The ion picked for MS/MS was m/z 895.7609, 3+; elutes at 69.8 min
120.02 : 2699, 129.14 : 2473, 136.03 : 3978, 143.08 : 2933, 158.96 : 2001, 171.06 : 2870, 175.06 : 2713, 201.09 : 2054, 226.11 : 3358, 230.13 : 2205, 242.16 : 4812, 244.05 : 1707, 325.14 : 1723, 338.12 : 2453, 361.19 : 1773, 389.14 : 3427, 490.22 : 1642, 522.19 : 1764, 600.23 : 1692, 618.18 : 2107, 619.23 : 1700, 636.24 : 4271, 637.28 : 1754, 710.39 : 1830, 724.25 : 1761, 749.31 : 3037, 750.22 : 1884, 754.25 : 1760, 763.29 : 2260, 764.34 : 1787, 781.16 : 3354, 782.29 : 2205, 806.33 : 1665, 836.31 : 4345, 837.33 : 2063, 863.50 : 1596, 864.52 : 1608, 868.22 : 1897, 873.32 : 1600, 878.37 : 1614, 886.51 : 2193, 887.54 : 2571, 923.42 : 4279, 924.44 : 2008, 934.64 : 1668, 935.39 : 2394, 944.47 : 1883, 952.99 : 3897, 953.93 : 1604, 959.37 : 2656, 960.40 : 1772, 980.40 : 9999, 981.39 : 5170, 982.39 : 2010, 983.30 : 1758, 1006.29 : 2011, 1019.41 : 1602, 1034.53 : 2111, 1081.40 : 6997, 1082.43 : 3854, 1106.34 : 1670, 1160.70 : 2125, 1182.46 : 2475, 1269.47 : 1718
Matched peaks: y9 = 980.40 | y10 = 1081.40 | y9 13C = 981.39 | b3 = 242.16 | y7 = 836.31 | y8 = 923.42 | y5 = 636.24 | imm Y = 136.03 | y17^2 = 952.99 | b4 = 389.14 | y3^2 = 226.11 | b7 = 781.16 | y6 = 749.31 | a2 = 143.08 | b2 = 171.06 | y1 = 175.06 | imm F = 120.02 | y11 = 1182.46 | y2 = 338.12 | b7-18 = 763.29 | b7 13C = 782.29 | y18^2 = 1034.53 | b6 = 618.18 | y7 13C = 837.33 | b9 = 1006.29 | y8 13C = 924.44 | y6 13C = 750.22 | y4 = 522.19 | y5 13C = 637.28 | y12 = 1269.47 | b6-18 = 600.23 | b5 = 490.22 | b8 = 878.37
Possible peptides:
  AVAFTQYPQYSC[+57.0215]STTGSSINAIYR | confident, 99%
Molecular formula: C118H177N31O39S
Precursor error: +2.5 ppm
Bond coverage: 20 of 23
From protein: Ferrochelatase (A0A913WWH1)
Protein positions: 163-186
Organism: Exaiptasia diaphana
Residues the ladder does not order: A1-V2, Y10-C12

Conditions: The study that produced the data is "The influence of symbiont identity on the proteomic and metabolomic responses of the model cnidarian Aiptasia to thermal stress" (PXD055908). Material from Exaiptasia diaphana was analysed. The sample was digested using trypsin. These are HCD spectra acquired on Orbitrap Fusion Lumos. MS2 resolution: low (0.5 m/z tolerance).